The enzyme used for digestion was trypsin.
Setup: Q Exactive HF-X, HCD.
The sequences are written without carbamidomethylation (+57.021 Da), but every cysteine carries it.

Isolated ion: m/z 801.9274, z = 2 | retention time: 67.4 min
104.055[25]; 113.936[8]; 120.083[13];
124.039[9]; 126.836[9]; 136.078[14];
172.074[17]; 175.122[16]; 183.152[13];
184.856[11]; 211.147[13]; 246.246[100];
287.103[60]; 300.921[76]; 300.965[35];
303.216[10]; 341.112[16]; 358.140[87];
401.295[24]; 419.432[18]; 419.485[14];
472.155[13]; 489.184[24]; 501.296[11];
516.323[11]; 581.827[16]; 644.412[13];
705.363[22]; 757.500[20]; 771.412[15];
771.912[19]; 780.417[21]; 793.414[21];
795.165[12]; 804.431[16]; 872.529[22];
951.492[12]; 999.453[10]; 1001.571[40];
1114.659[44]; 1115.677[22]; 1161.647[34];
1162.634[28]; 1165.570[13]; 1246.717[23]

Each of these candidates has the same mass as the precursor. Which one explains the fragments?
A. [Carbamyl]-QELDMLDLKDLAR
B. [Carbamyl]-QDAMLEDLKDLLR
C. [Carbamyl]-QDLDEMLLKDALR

[Carbamyl]-QDAMLEDLKDLLR, choice B. Matched b and y ion counts: 2 for A, 12 for B and 3 for C.

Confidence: 90%
What each peak is: 104.055 imm. M | 172.074 b(1) | 175.122 y(1) | 287.103 b(2) | 341.112 b(3)-NH3 | 358.140 b(3) | 401.295 y(3) | 472.155 b(4)-NH3 | 489.184 b(4) | 501.296 y(8)++ | 516.323 y(4) | 644.412 y(5) | 757.500 y(6) | 793.414 p-NH3++ | 872.529 y(7) | 1001.571 y(8) | 1114.659 y(9)